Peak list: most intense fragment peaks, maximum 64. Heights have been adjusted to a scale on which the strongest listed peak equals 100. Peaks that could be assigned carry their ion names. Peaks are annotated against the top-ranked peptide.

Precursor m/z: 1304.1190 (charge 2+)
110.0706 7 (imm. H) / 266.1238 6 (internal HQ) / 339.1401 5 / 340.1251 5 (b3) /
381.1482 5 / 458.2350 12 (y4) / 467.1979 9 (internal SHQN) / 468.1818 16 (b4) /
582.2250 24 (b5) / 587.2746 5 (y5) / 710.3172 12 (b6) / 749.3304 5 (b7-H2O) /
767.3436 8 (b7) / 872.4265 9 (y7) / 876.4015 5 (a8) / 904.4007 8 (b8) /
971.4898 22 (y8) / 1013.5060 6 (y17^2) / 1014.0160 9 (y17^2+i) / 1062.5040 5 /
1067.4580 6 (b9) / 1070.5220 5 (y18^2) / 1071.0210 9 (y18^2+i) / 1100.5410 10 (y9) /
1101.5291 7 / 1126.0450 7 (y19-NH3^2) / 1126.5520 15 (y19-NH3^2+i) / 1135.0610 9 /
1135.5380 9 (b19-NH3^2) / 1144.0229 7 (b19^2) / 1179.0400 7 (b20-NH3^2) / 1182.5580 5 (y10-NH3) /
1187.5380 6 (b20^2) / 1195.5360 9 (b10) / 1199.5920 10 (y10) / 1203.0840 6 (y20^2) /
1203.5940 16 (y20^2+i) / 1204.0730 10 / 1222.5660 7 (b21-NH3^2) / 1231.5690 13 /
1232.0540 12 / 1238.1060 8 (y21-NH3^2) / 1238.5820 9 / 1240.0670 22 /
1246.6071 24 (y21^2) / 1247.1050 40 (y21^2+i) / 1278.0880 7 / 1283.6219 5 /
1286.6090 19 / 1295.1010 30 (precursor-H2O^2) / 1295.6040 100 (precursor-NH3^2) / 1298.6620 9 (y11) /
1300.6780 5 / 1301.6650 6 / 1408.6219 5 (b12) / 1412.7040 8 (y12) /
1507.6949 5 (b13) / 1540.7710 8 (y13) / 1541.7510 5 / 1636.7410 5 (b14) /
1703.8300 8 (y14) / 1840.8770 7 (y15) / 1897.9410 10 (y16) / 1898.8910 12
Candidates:
1. N[Deamidated]SHQNKGHYQNVVEVREEHSSK (likely)
2. NSHQN[Deamidated]KGHYQNVVEVREEHSSK (unlikely)
3. NSHQ[Deamidated]NKGHYQNVVEVREEHSSK (unlikely)
Protein match: Semenogelin-1 (SEMG1, P04279)
Protein's organism: Homo sapiens
Observed mass: 2606.223 Da

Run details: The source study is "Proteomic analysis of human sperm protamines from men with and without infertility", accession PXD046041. Biological source: Homo sapiens. Enzyme: trypsin. Data were collected on Orbitrap Fusion Lumos.